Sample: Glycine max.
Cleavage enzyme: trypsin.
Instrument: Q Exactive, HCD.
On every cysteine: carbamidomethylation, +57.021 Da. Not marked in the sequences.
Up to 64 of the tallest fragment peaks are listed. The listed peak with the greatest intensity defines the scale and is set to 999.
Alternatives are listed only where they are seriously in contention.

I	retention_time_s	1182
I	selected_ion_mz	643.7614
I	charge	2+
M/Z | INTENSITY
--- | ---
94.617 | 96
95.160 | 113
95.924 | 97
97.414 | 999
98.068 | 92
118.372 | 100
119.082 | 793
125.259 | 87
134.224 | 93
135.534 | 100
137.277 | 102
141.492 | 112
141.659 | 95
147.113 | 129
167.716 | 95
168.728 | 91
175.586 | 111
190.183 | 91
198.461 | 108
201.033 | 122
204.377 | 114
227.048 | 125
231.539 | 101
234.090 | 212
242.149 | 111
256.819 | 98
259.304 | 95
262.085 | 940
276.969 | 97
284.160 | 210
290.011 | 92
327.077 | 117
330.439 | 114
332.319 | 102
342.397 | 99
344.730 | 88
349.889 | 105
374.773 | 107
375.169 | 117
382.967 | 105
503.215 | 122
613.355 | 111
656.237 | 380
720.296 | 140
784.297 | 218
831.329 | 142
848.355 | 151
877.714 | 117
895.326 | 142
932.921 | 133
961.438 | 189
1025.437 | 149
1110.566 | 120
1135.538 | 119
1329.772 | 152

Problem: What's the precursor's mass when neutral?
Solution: (m/z − 1.00728) × 2 = 1285.508 Da.

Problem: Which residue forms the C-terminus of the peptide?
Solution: Lysine, symbol K.

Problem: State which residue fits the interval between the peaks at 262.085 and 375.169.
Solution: Spacing 113.084 -> leucine or isoleucine (L/I), residue mass 113.084.

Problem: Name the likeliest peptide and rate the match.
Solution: TCLQQCDSM(ox)K
Confidence: high

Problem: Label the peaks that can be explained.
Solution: y_1 (147.11), a_2 (234.09), b_2 (262.09), b_3 (375.17), y_5 (656.24), y_6-CH4SO (720.30), y_6 (784.30), y_7-CH4SO (848.36), y_7-NH3 (895.33), y_8-CH4SO (961.44), y_8 (1025.44)

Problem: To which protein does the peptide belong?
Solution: Cupin type-1 domain-containing protein (GLYMA_02G145700, I1JF86), residues 76 to 85 (not unique: other genes encoding it, 3).

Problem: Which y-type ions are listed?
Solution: y1, y5, y6 and y8.

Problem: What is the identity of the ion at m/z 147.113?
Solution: The peak at m/z 147.113 is y_1: the last residue (K), charge 1+.

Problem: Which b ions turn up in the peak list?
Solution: b2 and b3.